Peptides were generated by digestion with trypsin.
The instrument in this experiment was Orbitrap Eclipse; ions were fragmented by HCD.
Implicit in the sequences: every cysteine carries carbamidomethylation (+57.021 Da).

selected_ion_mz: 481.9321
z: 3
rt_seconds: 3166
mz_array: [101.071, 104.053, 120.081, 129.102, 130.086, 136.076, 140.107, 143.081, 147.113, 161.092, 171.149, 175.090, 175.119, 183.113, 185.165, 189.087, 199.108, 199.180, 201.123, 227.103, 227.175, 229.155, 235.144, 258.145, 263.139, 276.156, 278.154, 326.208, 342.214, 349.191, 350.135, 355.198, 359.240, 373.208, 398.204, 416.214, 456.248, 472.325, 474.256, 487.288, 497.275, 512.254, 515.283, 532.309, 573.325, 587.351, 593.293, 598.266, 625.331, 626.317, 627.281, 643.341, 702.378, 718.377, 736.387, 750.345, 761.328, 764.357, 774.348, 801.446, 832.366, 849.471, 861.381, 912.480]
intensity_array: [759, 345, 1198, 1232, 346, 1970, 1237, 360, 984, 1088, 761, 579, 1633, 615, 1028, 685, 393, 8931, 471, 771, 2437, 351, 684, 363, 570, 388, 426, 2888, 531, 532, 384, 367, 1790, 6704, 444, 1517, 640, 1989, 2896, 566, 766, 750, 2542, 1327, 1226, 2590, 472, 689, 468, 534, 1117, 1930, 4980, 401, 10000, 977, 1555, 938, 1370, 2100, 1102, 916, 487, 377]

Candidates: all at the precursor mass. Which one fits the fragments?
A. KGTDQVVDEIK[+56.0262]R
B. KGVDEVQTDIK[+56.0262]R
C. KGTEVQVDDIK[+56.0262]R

KGTEVQVDDIK[+56.0262]R, candidate C. Ion matches (b and y): 3 for A, 4 for B and 10 for C.

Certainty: 90%
Assigned peaks:
y5 702.378
y4 587.351
b5 515.283
y6 801.446
y3 472.325
b6 643.341
y2 359.240
y1 175.119
b4 416.214
b5-H2O 497.275
imm. Q 101.071
y7-H2O²⁺ 456.248
a5 487.288
b6-NH3 626.317
y2-NH3 342.214
b6-H2O 625.331
b4-H2O 398.204
y7-NH3 912.480
b5²⁺ 258.145